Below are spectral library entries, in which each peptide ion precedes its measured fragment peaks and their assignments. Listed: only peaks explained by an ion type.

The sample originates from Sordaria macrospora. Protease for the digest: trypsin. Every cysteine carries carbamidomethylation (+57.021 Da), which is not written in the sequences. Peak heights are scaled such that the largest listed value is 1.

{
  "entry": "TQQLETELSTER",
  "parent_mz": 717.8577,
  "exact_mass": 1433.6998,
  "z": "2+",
  "mass": [964.459, 1077.543, 1205.599, 230.114, 835.416, 358.172, 605.326, 1187.595, 492.241, 1188.578, 734.368, 946.449, 175.119, 405.211, 594.296, 213.086, 471.256, 341.145, 212.102, 202.119, 242.150, 353.181, 214.155, 257.125, 1059.523, 340.161, 304.160, 454.230, 443.261, 658.323, 817.405, 102.056, 371.193, 453.243, 231.097],
  "rel": [1.00, 0.94, 0.87, 0.79, 0.76, 0.36, 0.30, 0.27, 0.26, 0.25, 0.24, 0.15, 0.11, 0.10, 0.09, 0.09, 0.09, 0.08, 0.08, 0.07, 0.07, 0.07, 0.06, 0.05, 0.05, 0.05, 0.03, 0.03, 0.03, 0.02, 0.02, 0.02, 0.02, 0.02, 0.02],
  "ion": ["y(8)", "y(9)", "y(10)", "b(2)", "y(7)", "b(3)", "y(5)", "y(10)-H2O", "y(4)", "y(10)-NH3", "y(6)", "y(8)-H2O", "y(1)", "y(3)", "y(10)-H2O 2+", "b(2)-NH3", "b(4)", "b(3)-NH3", "b(2)-H2O", "a(2)", "internal QL", "internal QLE-H2O", "internal QL-CO", "internal QQ", "y(9)-H2O", "b(3)-H2O", "y(2)", "b(4)-NH3", "a(4)", "y(11)-H2O 2+", "y(7)-H2O", "immonium E", "internal QLE", "b(4)-H2O", "internal ET"]
}
Match confidence: almost certain

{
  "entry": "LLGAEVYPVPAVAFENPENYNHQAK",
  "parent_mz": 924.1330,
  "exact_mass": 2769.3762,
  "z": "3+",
  "mass": [1828.877, 1100.511, 2024.971, 1561.700, 1214.558, 199.181, 1343.588, 1811.850, 268.166, 284.197, 1490.670, 258.109, 357.176, 339.202, 371.193, 227.175, 615.314, 484.276, 874.415, 360.193, 1083.487, 197.128, 583.345, 942.519, 1094.547, 261.123, 746.403, 464.288, 483.267, 329.182, 365.218, 555.353, 597.309, 486.271, 1197.535, 1660.745, 229.118, 355.232, 1544.648, 242.149, 263.140, 327.240, 535.321, 1326.559, 760.369, 300.155],
  "rel": [1.00, 0.57, 0.45, 0.36, 0.25, 0.22, 0.20, 0.19, 0.14, 0.13, 0.12, 0.12, 0.11, 0.10, 0.10, 0.10, 0.08, 0.08, 0.07, 0.07, 0.07, 0.07, 0.06, 0.06, 0.05, 0.05, 0.05, 0.05, 0.05, 0.05, 0.05, 0.05, 0.05, 0.04, 0.04, 0.04, 0.04, 0.04, 0.04, 0.04, 0.03, 0.03, 0.03, 0.03, 0.03, 0.03],
  "ion": ["y(16)", "y(9)", "y(18)", "y(13)", "y(10)", "a(2)", "y(11)", "y(16)-NH3", "internal VPA", "b(3)", "y(12)", "internal GAE", "internal GAEV", "internal PAVA", "internal LGAE", "b(2)", "internal PAVAFE", "b(5)", "y(7)", "internal VYP", "y(9)-NH3", "internal PV", "b(6)", "b(9)", "y(19) 2+", "internal YP", "b(7)", "internal PVPAV", "y(4)", "y(3)-NH3", "internal PVPA", "a(6)", "y(5)", "internal PAVAF", "y(10)-NH3", "y(14)", "internal EV", "b(4)", "y(13)-NH3", "internal LGA", "internal VY", "a(4)", "internal PVPAVA", "y(11)-NH3", "y(6)", "internal AEV"]
}
Match confidence: almost certain

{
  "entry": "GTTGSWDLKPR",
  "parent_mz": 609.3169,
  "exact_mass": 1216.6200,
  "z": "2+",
  "mass": [958.507, 628.377, 513.350, 272.171, 814.458, 901.494, 1059.553, 530.281, 86.097, 521.279, 242.113, 159.076, 479.758, 400.266, 600.314, 159.091, 451.249, 175.119, 84.081, 386.165, 141.066, 299.134, 407.728, 580.800],
  "rel": [1.00, 0.79, 0.70, 0.69, 0.65, 0.49, 0.49, 0.43, 0.42, 0.32, 0.31, 0.31, 0.28, 0.27, 0.18, 0.17, 0.16, 0.15, 0.14, 0.10, 0.08, 0.08, 0.06, 0.05],
  "ion": ["y(8)", "y(5)", "y(4)", "y(2)", "y(6)", "y(7)", "y(9)", "y(9) 2+", "immonium L/I", "y(9)-H2O 2+", "b(3)-H2O", "b(2)", "y(8) 2+", "y(3)", "parent-H2O 2+", "immonium W", "y(7) 2+", "y(1)", "immonium K-NH3", "b(5)-H2O", "b(2)-H2O", "b(4)-H2O", "y(6) 2+", "y(10) 2+"]
}
Match confidence: almost certain

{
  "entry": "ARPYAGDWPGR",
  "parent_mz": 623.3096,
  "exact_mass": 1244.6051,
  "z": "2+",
  "mass": [731.347, 515.273, 1018.473, 211.119, 228.145, 917.425, 175.119, 312.167, 509.739, 758.355, 329.192, 1071.499, 921.423, 233.128, 687.324, 504.210, 136.076, 497.262, 498.250, 261.124, 579.277, 112.087, 612.290, 614.309, 332.160, 158.092, 232.142],
  "rel": [1.00, 0.97, 0.60, 0.45, 0.23, 0.15, 0.12, 0.11, 0.10, 0.09, 0.06, 0.06, 0.04, 0.04, 0.04, 0.04, 0.03, 0.03, 0.02, 0.02, 0.02, 0.02, 0.01, 0.01, 0.01, 0.01, 0.01],
  "ion": ["b(7)", "y(4)", "y(9)", "b(2)-NH3", "b(2)", "b(8)", "y(1)", "y(3)-NH3", "y(9) 2+", "y(7)", "y(3)", "b(10)", "y(8)", "internal PY-CO", "y(6)", "internal PYAGD", "immonium Y", "y(4)-H2O", "y(4)-NH3", "internal PY", "y(10)-NH3 2+", "immonium R-NH3", "y(5)-H2O", "parent-H2O 2+", "internal PYA", "y(1)-NH3", "y(2)"]
}
Match confidence: almost certain